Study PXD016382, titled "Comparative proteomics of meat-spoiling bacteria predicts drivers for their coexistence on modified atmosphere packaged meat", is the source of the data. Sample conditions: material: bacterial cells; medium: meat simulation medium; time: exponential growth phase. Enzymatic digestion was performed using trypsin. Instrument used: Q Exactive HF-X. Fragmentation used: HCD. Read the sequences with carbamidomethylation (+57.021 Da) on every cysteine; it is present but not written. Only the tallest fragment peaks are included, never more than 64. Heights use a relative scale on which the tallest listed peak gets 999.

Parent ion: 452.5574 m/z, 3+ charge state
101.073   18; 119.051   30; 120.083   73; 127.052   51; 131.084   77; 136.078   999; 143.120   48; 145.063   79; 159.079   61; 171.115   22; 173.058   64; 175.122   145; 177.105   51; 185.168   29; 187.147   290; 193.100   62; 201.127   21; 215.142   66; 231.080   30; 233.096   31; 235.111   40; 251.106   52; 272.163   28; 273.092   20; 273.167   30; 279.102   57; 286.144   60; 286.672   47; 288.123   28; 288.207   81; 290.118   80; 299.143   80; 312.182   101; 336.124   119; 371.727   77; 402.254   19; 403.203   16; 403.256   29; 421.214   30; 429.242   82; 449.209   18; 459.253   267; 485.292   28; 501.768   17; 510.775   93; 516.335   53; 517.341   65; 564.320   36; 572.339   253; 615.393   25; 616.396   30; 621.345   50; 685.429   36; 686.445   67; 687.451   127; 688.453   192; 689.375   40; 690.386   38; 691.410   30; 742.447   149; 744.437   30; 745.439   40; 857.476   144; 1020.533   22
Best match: DGYYDGLLFHR
Chance of being right: 0.99
Mods: none
Explained intensity: 58%
Bond coverage: 9 of 10
Precursor neutral mass: 1354.650 Da
Assigned peaks:
101.073   18 ?; 119.051   30 ?; 120.083   73 Imm-F; 127.052   51 ?; 131.084   77 ?; 136.078   999 Imm-Y; 143.120   48 int. GL-CO; 145.063   79 a2; 159.079   61 ?; 171.115   22 int. GL; 173.058   64 b2; 175.122   145 y1; 177.105   51 ?; 185.168   29 ?; 187.147   290 ?; 193.100   62 ?; 201.127   21 ?; 215.142   66 ?; 231.080   30 ?; 233.096   31 ?; 235.111   40 ?; 251.106   52 int. YD-CO; 272.163   28 ?; 273.092   20 ?; 273.167   30 ?; 279.102   57 int. YD; 286.144   60 int. DGL; 286.672   47 y4^2; 288.123   28 ?; 288.207   81 ?; 290.118   80 ?; 299.143   80 ?; 312.182   101 y2; 336.124   119 b3; 371.727   77 y6^2; 402.254   19 ?; 403.203   16 ?; 403.256   29 ?; 421.214   30 ?; 429.242   82 y7^2; 449.209   18 int. YDGL; 459.253   267 y3; 485.292   28 ?; 501.768   17 y8-H2O^2; 510.775   93 y8^2; 516.335   53 ?; 517.341   65 ?; 564.320   36 ?; 572.339   253 y4; 615.393   25 ?; 616.396   30 ?; 621.345   50 ?; 685.429   36 y5; 686.445   67 ?; 687.451   127 ?; 688.453   192 ?; 689.375   40 ?; 690.386   38 ?; 691.410   30 ?; 742.447   149 y6; 744.437   30 ?; 745.439   40 ?; 857.476   144 y7; 1020.533   22 y8